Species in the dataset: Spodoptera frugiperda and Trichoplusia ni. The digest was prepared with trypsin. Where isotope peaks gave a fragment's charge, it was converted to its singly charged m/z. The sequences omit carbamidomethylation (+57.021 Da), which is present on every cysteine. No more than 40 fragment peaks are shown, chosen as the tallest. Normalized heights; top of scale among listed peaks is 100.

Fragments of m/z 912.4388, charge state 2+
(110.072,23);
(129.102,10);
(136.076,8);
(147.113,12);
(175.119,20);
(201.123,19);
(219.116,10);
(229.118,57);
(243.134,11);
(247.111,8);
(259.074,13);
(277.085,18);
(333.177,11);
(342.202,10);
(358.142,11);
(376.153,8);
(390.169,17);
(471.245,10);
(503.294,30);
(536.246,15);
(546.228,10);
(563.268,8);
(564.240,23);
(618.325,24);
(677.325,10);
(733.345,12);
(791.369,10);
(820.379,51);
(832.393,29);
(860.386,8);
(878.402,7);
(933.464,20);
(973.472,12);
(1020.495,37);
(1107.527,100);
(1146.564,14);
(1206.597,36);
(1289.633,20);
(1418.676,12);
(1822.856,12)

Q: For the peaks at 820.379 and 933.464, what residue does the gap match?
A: Taking the difference yields 113.085, in agreement with leucine or isoleucine (L/I), residue mass 113.084.

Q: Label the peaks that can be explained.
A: 175.119 is y1 +R; 503.294 is y4 +TNI; 618.325 is y5 +D; 733.345 is y6 +D; 820.379 is y7 +S; 933.464 is y8 +I; 1020.495 is y9 +S; 1107.527 is y10 +S; 1206.597 is y11 +V; 677.325 is y12^2 +M[Oxidation]; 229.118 is b2 +VE; 342.202 is b3 +I; 471.245 is b4 +E; 1289.633 is y12-CH4SO; 1418.676 is y13-CH4SO; 201.123 is a2; 219.116 is internal-M[Oxidation]V-CO; 243.134 is internal-EI; 247.111 is internal-M[Oxidation]V; 259.074 is internal-EM[Oxidation]-H2O; 277.085 is internal-EM[Oxidation]; 358.142 is internal-EM[Oxidation]V-H2O; 376.153 is internal-EM[Oxidation]V; 390.169 is internal-IEM[Oxidation]

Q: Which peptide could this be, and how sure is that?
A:
1. VEIEM[Oxidation]VSSISDDTNIR: 99%

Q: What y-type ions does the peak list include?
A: y1, y4, y5, y6, y7, y8, y9, y10, y11 and y12.